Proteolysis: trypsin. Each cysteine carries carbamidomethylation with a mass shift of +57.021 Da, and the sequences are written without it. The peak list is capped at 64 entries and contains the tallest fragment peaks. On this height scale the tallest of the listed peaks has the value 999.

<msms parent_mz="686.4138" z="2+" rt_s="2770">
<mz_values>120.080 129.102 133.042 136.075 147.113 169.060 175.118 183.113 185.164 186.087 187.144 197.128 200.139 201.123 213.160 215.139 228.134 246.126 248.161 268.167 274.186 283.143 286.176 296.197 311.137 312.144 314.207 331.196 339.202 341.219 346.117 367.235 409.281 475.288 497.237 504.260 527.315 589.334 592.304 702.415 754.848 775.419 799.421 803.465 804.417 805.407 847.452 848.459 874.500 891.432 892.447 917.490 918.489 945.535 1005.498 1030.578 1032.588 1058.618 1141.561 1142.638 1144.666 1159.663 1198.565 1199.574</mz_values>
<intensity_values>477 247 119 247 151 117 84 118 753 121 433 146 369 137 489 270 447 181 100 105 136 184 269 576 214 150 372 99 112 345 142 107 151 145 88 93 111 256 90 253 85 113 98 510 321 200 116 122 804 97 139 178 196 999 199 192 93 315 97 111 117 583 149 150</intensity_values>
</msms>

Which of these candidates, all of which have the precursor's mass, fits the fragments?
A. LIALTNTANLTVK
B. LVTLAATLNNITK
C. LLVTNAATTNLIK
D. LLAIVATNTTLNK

Answer: B
Number of matched b and y ions: 1 for A, 12 for B, 2 for C and 2 for D.

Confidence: firm, 99%
Assigned peaks:
147.113	y1
248.161	y2
475.288	y4
589.334	y5
702.415	y6
803.465	y7
874.500	y8
945.535	y9
1058.618	y10
1159.663	y11
213.160	b2
314.207	b3
129.102	y1-H2O
1142.638	y11-NH3
296.197	b3-H2O
409.281	b4-H2O
185.164	a2
183.113	int(VT-H2O)
187.144	int(TL-CO)
197.128	int(TL-H2O)
200.139	int(LN-CO)
201.123	int(VT)
215.139	int(TL)
228.134	int(LN)
268.167	int(TLA-H2O)
286.176	int(TLA)